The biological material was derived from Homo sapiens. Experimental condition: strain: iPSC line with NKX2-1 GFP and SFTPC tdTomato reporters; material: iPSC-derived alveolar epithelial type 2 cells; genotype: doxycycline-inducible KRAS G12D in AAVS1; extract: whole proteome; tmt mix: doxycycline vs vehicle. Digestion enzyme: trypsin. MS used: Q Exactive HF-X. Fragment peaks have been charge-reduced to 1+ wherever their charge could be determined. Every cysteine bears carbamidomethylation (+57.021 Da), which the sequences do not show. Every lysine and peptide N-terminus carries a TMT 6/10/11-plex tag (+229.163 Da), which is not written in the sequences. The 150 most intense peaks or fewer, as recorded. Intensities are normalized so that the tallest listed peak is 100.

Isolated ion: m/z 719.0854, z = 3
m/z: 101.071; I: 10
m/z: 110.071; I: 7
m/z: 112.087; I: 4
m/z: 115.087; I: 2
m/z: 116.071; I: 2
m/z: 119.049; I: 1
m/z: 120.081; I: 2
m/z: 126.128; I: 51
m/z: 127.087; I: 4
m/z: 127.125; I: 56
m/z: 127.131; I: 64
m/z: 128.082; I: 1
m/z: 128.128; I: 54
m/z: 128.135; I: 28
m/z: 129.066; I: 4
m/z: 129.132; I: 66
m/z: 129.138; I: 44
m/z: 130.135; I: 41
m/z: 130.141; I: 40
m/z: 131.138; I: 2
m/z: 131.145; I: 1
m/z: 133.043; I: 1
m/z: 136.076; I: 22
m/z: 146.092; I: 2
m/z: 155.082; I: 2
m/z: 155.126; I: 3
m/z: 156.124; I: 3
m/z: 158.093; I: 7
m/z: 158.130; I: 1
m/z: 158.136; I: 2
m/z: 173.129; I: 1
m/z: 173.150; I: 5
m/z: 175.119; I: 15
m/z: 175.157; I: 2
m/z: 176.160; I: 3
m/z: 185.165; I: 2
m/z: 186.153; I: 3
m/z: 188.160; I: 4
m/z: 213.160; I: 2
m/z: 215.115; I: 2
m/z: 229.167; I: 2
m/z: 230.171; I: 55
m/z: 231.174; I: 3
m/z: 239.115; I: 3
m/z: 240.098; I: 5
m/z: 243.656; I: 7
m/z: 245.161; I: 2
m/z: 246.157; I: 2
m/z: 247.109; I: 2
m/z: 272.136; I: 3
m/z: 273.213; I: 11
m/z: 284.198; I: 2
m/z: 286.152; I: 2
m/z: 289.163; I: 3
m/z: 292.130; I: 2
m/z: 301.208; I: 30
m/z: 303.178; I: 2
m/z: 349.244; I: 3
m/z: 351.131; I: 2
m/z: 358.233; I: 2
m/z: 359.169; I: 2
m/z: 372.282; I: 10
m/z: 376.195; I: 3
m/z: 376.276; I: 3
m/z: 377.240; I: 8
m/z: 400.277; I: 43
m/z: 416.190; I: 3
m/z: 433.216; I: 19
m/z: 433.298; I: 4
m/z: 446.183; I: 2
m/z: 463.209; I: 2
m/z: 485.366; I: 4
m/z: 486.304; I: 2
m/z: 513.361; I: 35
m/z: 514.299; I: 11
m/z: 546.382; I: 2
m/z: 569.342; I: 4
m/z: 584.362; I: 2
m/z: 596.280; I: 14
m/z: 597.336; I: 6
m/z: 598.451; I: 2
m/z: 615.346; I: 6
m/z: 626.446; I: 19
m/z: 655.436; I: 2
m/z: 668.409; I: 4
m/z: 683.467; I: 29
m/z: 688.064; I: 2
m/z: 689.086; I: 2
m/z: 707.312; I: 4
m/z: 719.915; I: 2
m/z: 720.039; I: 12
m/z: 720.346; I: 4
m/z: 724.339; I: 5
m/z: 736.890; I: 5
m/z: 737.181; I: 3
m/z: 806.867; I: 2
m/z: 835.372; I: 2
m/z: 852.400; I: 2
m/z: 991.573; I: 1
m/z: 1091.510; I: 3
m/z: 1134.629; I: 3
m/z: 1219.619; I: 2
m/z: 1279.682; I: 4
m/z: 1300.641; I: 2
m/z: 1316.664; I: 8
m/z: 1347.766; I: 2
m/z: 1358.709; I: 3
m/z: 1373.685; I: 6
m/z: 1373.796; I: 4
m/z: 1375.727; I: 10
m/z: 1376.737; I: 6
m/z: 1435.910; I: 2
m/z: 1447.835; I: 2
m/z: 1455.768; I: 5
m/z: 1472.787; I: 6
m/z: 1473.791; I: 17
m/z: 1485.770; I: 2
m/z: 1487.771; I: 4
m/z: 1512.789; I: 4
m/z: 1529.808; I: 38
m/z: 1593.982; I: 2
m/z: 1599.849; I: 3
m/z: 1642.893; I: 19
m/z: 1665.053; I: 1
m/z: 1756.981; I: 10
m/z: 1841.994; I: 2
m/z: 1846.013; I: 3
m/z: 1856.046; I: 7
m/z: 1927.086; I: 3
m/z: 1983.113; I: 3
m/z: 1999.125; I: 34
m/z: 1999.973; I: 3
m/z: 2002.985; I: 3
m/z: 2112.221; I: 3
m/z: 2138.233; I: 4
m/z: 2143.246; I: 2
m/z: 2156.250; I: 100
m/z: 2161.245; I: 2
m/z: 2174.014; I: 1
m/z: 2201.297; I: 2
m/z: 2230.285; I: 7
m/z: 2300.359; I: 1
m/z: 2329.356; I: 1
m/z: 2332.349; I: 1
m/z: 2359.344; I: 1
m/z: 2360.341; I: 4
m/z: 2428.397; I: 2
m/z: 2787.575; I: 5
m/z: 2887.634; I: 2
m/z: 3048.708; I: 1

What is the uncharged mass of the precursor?
That works out to 2154.234 Da: (m/z − 1.00728) × 3.

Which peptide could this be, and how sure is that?
#1 AVILGPPGSGKGTVCQR (confidence 99%)

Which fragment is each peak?
  101.071 imm(Q)
  112.087 imm(R-NH3)
  126.128 tag reporter
  127.125 tag reporter
  127.131 tag reporter
  128.128 tag reporter
  128.135 tag reporter
  129.132 tag reporter
  129.138 tag reporter
  130.135 tag reporter
  130.141 tag reporter
  131.138 tag reporter
  131.145 tag reporter
  133.043 imm(C(cam))
  158.093 y1-NH3
  175.119 y1
  230.171 whole tag
  231.174 whole tag iso1
  273.213 a1
  284.198 int ILG
  286.152 y2-NH3
  301.208 b1
  303.178 y2
  372.282 a2
  400.277 b2
  446.183 y3-NH3
  463.209 y3
  485.366 a3
  513.361 b3
  598.451 a4
  626.446 b4
  683.467 b5
  1134.629 y8
  1358.709 y11-NH3
  1375.727 y11
  1376.737 y11 iso1
  1435.910 b11
  1455.768 y12-NH3
  1472.787 y12
  1512.789 y13-NH3
  1529.808 y13
  1593.982 b13
  1642.893 y14

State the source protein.
Adenylate kinase 4, mitochondrial (AK4, P27144), residues 8 to 24.

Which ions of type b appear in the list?
b1, b2, b3, b4, b5, b11 and b13.

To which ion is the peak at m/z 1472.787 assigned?
The peak at m/z 1472.787 is the ion y12, which here means the last 12 residues (PPGSGKGTVCQR), charge 1+.